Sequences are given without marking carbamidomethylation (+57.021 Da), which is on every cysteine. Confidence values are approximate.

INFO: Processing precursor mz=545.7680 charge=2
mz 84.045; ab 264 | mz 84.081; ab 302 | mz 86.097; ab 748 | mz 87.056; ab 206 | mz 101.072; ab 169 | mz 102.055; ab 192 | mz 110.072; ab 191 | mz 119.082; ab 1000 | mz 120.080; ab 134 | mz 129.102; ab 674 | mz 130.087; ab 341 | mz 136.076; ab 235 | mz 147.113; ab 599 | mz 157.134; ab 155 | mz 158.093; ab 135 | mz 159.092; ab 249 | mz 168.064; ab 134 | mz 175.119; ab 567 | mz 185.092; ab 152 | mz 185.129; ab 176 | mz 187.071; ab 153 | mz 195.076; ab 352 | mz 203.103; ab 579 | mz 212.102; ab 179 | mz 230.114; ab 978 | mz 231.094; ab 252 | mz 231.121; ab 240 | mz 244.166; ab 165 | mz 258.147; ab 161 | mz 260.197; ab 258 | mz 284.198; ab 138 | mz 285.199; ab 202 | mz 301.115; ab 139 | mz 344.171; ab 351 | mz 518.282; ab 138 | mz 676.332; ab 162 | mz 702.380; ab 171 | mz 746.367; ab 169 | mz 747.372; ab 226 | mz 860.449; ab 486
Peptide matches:
#1 TEENVLEEK (very likely)
Molecular formula: C45H75N11O20 | Precursor error: +2.3 ppm | Cleavages seen: 3 of 8 | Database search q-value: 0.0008 | Organism: Caenorhabditis elegans | Observed mass: 1089.521 Da | Residues the ladder does not order: T1-E2, E3-V5, L6-E8
Ion assignments: 84.045 = immonium E-H2O | 84.081 = immonium K-NH3 | 86.097 = immonium L/I | 87.056 = immonium N | 102.055 = immonium E | 129.102 = y1-H2O | 130.087 = y1-NH3 | 147.113 = y1 | 203.103 = a2 | 231.094 = b2 | 258.147 = y2-H2O | 518.282 = y4 | 860.449 = y7

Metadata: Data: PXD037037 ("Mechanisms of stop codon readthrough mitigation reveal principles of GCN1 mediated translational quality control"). The study's record names Caenorhabditis elegans and Homo sapiens. The proteins underwent trypsin digestion. Data were collected with HCD fragmentation on Q Exactive HF.